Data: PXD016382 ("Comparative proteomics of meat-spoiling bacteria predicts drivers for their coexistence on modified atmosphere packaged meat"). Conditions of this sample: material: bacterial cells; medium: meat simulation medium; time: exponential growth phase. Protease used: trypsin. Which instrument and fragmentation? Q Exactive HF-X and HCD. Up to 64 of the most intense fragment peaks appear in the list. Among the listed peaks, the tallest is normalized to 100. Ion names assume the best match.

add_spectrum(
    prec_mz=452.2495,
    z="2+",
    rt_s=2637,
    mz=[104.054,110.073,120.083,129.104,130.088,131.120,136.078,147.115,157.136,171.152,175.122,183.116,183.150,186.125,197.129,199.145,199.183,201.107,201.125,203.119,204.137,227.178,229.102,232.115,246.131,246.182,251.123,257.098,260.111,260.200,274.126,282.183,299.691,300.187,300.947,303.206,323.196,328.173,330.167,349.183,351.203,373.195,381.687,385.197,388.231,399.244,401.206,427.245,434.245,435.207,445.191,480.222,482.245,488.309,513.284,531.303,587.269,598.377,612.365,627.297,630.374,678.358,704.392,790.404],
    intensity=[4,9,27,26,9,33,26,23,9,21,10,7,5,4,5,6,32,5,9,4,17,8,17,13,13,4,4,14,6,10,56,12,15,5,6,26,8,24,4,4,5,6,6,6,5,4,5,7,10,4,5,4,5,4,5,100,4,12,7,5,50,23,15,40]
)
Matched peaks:
y1 +K	147.12
y2 +G	204.14
y3 +V	303.21
y4 +M	434.25
y5 +P	531.30
y6 +V	630.37
y7 +C[+57.0215]	790.40
b2 +IC[+57.0215]	274.13
b3 +V	373.20
y1-H2O	129.10
y1-NH3	130.09
y2-H2O	186.13
a2	246.13
internal VP	197.13
internal PM-CO	201.11
internal PM	229.10
internal C[+57.0215]V-CO	232.12
internal C[+57.0215]V	260.11
internal VPM	328.17
internal PMVG	385.20
internal VPMV	427.25
Imm-M	104.05
Assignment: IC[+57.0215]VPMVGK
Conf.: 0.99
Modified residues: carbamidomethylation on C2
Elemental formula: C39H70N10O10S2
Theoretical neutral mass: 902.4718 Da
Explained intensity: 53%
Cleavages seen: 7 of 7
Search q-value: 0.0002
Measured neutral mass: 902.484 Da
Order not fixed by the main ion series: none